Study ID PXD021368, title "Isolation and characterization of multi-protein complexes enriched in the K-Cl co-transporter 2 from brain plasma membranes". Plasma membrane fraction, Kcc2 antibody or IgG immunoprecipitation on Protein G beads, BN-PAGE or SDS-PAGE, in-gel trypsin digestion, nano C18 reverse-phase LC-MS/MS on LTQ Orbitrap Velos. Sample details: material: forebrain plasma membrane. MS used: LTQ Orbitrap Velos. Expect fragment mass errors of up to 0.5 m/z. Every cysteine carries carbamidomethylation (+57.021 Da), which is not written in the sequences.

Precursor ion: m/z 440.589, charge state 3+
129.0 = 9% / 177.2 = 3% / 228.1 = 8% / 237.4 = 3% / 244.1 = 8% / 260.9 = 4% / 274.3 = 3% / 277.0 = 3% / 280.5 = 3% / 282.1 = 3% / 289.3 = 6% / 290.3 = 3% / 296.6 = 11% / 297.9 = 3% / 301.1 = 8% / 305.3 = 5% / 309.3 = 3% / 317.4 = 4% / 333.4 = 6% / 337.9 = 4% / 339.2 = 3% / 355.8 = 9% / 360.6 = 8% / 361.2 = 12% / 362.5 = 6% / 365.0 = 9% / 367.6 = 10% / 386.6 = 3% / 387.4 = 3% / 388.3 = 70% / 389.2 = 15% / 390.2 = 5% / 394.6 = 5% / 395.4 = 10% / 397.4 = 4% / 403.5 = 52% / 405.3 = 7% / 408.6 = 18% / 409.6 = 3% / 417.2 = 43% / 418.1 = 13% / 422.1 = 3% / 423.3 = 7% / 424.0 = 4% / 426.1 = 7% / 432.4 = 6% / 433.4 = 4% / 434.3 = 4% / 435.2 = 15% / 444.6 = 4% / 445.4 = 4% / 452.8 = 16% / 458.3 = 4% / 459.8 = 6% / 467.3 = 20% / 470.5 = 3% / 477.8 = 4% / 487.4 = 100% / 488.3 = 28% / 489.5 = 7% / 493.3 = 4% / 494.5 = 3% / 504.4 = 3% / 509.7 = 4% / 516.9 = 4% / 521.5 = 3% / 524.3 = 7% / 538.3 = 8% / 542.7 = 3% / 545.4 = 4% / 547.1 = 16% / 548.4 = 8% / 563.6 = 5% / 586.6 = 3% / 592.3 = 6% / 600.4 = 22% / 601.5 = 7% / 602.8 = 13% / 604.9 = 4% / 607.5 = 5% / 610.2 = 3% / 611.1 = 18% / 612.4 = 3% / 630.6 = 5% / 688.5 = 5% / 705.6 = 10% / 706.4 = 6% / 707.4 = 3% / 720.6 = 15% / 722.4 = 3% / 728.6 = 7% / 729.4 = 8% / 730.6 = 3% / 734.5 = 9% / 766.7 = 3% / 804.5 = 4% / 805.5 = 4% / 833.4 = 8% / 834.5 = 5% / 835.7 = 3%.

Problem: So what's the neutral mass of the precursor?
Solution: That works out to 1318.745 Da: (m/z − 1.00728) × 3.

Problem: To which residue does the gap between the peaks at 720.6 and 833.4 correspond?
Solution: gap=112.8; residue=leucine or isoleucine (L/I); residue mass=113.1

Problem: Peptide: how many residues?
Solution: It contains 12 residues.

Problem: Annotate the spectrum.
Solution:
289.3	y3
388.3	y4
487.4	y5
600.4	y6
728.6	y7
365.0	y7²⁺
547.1	y10²⁺
611.1	y11²⁺
228.1	b2
432.4	b4
592.3	b5
296.6	b5²⁺
720.6	b6
360.6	b6²⁺
833.4	b7
417.2	b7²⁺
389.2	y4 iso1
488.3	y5 iso1
601.5	y6 iso1
834.5	b7 iso1

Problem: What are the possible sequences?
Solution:
#1 VKGFCQLVVAAK: secure, 99%